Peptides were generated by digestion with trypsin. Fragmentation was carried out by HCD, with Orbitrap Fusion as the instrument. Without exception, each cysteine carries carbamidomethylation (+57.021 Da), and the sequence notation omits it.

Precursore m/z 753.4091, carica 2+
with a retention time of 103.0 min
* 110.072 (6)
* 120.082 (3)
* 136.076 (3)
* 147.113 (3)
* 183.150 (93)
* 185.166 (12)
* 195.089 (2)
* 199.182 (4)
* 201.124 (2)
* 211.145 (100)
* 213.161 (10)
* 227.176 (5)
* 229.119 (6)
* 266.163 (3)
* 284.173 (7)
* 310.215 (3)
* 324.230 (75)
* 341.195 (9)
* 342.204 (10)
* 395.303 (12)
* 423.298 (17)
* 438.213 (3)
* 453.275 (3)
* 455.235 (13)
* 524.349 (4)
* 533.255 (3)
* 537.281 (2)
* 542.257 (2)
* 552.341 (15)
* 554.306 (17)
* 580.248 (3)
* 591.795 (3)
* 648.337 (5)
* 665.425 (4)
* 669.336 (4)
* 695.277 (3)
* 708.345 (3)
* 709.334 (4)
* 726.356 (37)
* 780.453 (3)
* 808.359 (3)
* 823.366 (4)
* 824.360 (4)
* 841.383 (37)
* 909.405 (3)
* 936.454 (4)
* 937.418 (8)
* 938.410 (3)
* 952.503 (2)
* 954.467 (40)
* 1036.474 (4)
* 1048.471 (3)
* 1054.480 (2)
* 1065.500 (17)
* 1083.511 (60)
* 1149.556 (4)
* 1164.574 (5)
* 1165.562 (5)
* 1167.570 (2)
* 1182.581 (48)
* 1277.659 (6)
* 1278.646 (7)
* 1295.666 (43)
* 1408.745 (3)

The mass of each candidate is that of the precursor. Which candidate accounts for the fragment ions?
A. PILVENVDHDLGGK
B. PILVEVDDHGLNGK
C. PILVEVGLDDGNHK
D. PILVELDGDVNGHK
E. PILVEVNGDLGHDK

Candidate D. Matched b and y ions per candidate: 13 for A, 13 for B, 15 for C, 23 for D and 13 for E.

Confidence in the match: 0.99
Interpreted peaks: 147.113 is y1; 284.173 is y2; 341.195 is y3; 455.235 is y4; 554.306 is y5; 669.336 is y6; 726.356 is y7; 841.383 is y8; 954.467 is y9; 1083.511 is y10; 542.257 is y10^2; 1182.581 is y11; 591.795 is y11^2; 1295.666 is y12; 648.337 is y12^2; 1408.745 is y13; 211.145 is b2; 324.230 is b3; 423.298 is b4; 552.341 is b5; 665.425 is b6; 780.453 is b7; 952.503 is b9; 266.163 is y2-H2O; 438.213 is y4-NH3; 537.281 is y5-NH3; 708.345 is y7-H2O; 709.334 is y7-NH3; 823.366 is y8-H2O; 824.360 is y8-NH3; 936.454 is y9-H2O; 1065.500 is y10-H2O; 533.255 is y10-H2O^2; 1164.574 is y11-H2O; 1165.562 is y11-NH3; 1277.659 is y12-H2O; 1278.646 is y12-NH3; 183.150 is a2; 395.303 is a4; 524.349 is a5; 185.166 is int(LV-CO); 195.089 is int(GH); 199.182 is int(IL-CO); 201.124 is int(VE-CO); 213.161 is int(LV); 227.176 is int(IL); 229.119 is int(VE); 342.204 is int(LVE); 110.072 is Imm-H